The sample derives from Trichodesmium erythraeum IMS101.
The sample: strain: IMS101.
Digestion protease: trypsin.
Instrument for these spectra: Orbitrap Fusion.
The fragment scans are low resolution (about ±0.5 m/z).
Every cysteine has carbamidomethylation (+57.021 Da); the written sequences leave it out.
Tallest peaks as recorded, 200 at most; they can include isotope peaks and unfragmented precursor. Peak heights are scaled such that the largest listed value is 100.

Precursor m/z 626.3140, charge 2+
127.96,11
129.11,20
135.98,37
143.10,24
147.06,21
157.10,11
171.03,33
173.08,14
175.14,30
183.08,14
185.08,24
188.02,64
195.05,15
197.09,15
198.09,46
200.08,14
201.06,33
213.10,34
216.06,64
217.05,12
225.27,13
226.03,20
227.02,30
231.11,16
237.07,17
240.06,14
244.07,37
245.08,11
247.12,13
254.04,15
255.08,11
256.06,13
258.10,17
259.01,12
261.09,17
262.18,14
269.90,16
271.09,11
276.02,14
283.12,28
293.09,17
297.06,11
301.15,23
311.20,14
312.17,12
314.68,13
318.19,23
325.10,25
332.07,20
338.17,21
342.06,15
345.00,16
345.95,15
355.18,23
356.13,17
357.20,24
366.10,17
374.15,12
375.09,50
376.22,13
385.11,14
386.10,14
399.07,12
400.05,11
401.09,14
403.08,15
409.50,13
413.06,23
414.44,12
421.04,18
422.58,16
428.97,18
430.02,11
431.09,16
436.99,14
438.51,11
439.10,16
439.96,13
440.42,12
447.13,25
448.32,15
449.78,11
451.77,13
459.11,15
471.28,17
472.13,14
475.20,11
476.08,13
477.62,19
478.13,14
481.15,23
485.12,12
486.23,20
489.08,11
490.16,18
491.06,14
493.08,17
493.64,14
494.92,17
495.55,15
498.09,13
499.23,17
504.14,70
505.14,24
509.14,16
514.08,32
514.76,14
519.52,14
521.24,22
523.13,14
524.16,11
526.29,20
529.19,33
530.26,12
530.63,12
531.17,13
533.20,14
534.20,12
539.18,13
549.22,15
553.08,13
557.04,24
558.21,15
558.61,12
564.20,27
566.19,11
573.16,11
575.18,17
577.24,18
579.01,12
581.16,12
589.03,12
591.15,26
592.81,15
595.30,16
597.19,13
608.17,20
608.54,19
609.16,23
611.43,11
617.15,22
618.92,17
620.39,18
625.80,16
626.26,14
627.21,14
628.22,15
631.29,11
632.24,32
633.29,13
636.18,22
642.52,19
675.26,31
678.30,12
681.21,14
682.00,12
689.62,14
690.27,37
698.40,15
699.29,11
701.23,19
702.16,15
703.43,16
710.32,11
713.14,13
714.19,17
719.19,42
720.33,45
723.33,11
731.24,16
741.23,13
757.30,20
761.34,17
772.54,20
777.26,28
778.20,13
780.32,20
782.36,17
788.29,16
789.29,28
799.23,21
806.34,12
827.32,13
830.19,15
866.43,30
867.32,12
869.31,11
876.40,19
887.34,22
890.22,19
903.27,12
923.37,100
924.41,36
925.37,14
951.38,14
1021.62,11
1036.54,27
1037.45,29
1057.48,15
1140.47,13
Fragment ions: 147.06 -> y1, 375.09 -> y3, 504.14 -> y4, 575.18 -> y5, 632.24 -> y6, 719.19 -> y7, 866.43 -> y8, 923.37 -> y9, 1036.54 -> y10, 216.06 -> b2, 386.10 -> b4, 533.20 -> b5, 198.09 -> b2-H2O, 731.24 -> b8-NH3, 188.02 -> a2, 301.15 -> a3, 376.22 -> y3 isotope, 505.14 -> y4 isotope, 633.29 -> y6 isotope, 867.32 -> y8 isotope, 924.41 -> y9 isotope
Peptide: NTLGFSGAELDK
Estimated confidence: 99%
Could also be: n/a
Mods: none; Chemical formula: C54H86N14O20; Precursor mass error: -0.7 ppm; Intensity explained: 19%; Protein's organism: Trichodesmium erythraeum; Precursor neutral mass: 1250.613 Da; Residues the ladder does not order: N1-T2, L10-D11